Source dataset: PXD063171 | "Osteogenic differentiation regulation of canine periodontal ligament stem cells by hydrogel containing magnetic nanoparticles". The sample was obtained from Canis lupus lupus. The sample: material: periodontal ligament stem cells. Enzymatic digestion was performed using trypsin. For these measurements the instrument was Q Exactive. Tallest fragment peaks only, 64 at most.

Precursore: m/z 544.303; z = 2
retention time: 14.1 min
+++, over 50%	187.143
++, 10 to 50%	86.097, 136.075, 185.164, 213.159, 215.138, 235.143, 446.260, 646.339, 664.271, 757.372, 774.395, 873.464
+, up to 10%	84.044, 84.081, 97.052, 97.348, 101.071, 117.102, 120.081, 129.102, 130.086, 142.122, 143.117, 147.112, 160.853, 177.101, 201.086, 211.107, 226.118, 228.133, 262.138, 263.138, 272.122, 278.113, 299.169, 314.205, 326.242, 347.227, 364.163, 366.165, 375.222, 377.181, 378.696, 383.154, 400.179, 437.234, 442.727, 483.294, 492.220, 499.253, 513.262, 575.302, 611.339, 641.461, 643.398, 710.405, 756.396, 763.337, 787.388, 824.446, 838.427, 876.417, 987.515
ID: TLVQAEALDK
Confidence: near certain, 99%
Calculated mass: 1086.5921 Da
Share of listed intensity explained: 70%
Bond coverage: 8 of 9
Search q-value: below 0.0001
Protein's organism: Canis lupus
Residues the ladder does not order: T1-L2
Assignments:
a2	187.143
b2	215.138
y8	873.464
y6	646.339
y7	774.395
L/I immonium	86.097
y7-NH3	757.372
internal LV-CO	185.164
internal LV	213.159
y4	446.260
internal VQ	228.133
y5	575.302
y2	262.138
Q immonium	101.071
y3	375.222
y1	147.112
internal AEA	272.122
y1-H2O	129.102
E-H2O immonium	84.044
b3	314.205
y7-H2O²⁺	378.696
internal QAEA	400.179
y1-NH3	130.086
y8²⁺	437.234
internal VQA	299.169
K-NH3 immonium	84.081
internal AE	201.086